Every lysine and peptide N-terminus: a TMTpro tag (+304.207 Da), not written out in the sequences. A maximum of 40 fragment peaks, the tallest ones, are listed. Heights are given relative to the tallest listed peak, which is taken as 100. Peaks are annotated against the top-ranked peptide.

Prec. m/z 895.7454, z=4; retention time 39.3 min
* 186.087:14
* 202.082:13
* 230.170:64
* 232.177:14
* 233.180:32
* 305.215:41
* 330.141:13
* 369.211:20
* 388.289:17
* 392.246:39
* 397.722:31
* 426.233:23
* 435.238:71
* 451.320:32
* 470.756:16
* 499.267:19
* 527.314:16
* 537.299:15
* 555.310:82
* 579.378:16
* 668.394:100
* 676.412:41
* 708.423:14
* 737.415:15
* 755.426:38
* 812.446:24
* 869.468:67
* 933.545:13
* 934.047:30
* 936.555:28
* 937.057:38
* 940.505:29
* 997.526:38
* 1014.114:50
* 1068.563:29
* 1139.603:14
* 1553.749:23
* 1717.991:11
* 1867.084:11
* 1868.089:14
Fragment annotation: y1 at 451.320; y2 at 579.378; y3 at 708.423; y9++ at 1014.114; y9+++ at 676.412; b1 at 392.246; b2 at 555.310; b3 at 668.394; b4 at 755.426; b5 at 812.446; b6 at 869.468; b7 at 940.505; b8 at 997.526; b9 at 1068.563; b10 at 1139.603; b16 at 1553.749; b2-H2O at 537.299; b4-H2O at 737.415; a2 at 527.314; int GGA at 186.087; int SGG at 202.082; intact tag at 305.215
First choice: SYLSGGAGAAGGGGADPGNKKWEQK (confidence 99%)
Modified residues: only the fixed ones | Calculated mass: 3578.9588 Da | Backbone bonds with an ion: 14 of 24 | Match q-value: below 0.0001 | Source protein: Transcriptional repressor protein YY1 (YY1, P25490) | Residues: 184-208 | Organism: Homo sapiens

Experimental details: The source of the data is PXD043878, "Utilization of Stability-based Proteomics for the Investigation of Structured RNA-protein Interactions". The biological source of the sample is Homo sapiens. Sample conditions: strain: LNCaP; material: nuclear lysate. Protease used: trypsin. The fragmentation method was HCD, and the measurements were made on Orbitrap Exploris 480.